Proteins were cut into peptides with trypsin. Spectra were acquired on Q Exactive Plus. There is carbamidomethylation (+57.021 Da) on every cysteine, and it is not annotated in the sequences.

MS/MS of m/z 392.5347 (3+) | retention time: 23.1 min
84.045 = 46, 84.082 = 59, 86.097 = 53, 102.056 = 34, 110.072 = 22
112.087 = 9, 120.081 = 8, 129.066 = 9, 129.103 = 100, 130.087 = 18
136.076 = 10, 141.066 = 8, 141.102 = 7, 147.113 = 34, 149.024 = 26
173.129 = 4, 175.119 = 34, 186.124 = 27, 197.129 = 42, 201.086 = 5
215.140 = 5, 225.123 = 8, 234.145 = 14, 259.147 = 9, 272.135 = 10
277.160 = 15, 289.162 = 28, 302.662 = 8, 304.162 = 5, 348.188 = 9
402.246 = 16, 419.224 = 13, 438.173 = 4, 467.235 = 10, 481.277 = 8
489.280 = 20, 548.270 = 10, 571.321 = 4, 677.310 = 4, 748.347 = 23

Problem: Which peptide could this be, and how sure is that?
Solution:
1) ELGKAEEANSK	99%

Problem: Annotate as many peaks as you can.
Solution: 147.113 y(1), 234.145 y(2), 348.188 y(3), 419.224 y(4), 548.270 y(5), 677.310 y(6), 748.347 y(7), 467.235 y(9)++, 129.103 y(1)-H2O, 130.087 y(1)-NH3, 225.123 b(2)-H2O, 481.277 b(5)-H2O, 102.056 a(1), 215.140 a(2), 84.045 imm(E-H2O), 84.082 imm(K-NH3), 86.097 imm(L/I)

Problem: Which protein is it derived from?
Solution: Liprin-alpha-3 (Ppfia3, P60469), residues 276 to 286.

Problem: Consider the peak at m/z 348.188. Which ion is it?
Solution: m/z 348.188 represents y(3), namely the last 3 residues (NSK), charge 1+.